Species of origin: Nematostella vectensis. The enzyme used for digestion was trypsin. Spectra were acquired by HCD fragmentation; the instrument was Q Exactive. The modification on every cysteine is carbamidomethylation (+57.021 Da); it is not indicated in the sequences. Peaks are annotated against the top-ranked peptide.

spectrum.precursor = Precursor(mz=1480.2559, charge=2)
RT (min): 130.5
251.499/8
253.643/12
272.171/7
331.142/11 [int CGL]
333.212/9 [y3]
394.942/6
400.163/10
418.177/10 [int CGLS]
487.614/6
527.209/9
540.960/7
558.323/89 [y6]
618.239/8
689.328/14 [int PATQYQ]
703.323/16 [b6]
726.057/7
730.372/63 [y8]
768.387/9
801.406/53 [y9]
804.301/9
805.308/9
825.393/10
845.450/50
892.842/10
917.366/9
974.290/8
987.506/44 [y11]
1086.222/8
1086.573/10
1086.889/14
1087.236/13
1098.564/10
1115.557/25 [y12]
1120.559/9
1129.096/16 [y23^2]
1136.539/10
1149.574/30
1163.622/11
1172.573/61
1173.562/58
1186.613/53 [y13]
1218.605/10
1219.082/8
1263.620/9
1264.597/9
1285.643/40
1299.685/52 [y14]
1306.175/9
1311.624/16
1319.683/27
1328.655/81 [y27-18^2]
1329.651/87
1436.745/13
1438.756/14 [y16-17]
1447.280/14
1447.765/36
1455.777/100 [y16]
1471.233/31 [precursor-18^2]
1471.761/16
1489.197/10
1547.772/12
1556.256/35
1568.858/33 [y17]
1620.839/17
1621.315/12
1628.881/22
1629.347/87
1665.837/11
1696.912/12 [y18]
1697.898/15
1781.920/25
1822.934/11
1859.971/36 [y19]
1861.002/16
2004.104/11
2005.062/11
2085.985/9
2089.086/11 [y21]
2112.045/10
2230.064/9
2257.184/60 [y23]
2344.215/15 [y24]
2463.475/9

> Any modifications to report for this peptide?
No modifications to list.

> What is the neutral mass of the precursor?
2958.497 Da, calculated as (m/z − 1.00728) × 2.

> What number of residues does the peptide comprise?
Peptide length = 29 residues.

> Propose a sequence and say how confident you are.
#1 WVCGLSPATQYQIGVLAQSVAGDGPASVK: 0.99

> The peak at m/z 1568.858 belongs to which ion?
The peak at m/z 1568.858 comes from y17, that is, the last 17 residues (IGVLAQSVAGDGPASVK), charge 1+.

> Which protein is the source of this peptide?
Fibronectin type-III domain-containing protein (NEMVEDRAFT_v1g242500, A7S317), residues 69 to 97.

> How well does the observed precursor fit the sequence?
Computed m/z 1480.2527, giving +2.1 ppm error.

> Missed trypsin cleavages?
Missed cleavages: none.